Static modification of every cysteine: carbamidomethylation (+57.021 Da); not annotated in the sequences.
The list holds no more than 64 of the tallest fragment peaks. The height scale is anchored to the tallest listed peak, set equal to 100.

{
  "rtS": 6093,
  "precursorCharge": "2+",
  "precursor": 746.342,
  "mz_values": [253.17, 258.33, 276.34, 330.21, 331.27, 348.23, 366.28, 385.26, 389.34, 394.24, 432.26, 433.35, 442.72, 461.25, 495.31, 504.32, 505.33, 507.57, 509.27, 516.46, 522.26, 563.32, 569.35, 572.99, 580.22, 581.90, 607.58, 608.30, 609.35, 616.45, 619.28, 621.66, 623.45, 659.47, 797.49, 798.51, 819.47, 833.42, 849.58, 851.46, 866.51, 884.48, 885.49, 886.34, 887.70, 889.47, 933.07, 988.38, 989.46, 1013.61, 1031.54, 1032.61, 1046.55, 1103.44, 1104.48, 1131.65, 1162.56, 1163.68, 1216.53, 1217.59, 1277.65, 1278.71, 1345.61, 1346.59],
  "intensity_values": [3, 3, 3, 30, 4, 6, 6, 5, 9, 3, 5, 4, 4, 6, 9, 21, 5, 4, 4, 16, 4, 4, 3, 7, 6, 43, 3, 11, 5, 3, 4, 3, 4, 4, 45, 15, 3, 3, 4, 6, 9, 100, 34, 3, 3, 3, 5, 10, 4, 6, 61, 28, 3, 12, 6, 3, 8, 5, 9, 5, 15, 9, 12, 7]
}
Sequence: DVDMFSGVHDIEK - 99%
Molecular formula: C64H98N16O23S; Monoisotopic mass: 1490.6711 Da; Protein: Phosphate-specific transport system accessory protein PhoU (B9G79_13525, A0A1Z3NAQ3); Order not shown by the fragments: D1-V2, G7-V8
Fragment annotation:
884.48 y8
1031.54 y9
797.49 y7
581.90 y10++
885.49 y8 13C
330.21 b3
1032.61 y9 13C
504.32 y4
516.46 y9++
1277.65 y11
798.51 y7 13C
1345.61 b12
1103.44 b10
608.30 b5
988.38 b9
389.34 y3
866.51 y8-H2O
1278.71 y11 13C
1216.53 b11
1162.56 y10
1346.59 b12 13C
1013.61 y9-H2O
461.25 b4
851.46 b8
580.22 a5
1104.48 b10 13C
1163.68 y10 13C
1217.59 b11 13C
505.33 y4 13C
609.35 b5 13C
989.46 b9 13C
623.45 y5-H2O
442.72 y8++
276.34 y2
833.42 b8-H2O

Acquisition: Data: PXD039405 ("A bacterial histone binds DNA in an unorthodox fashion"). Protease for the digest: trypsin. Fragment ions were generated by CID. Fragment m/z values are accurate only to about 0.5.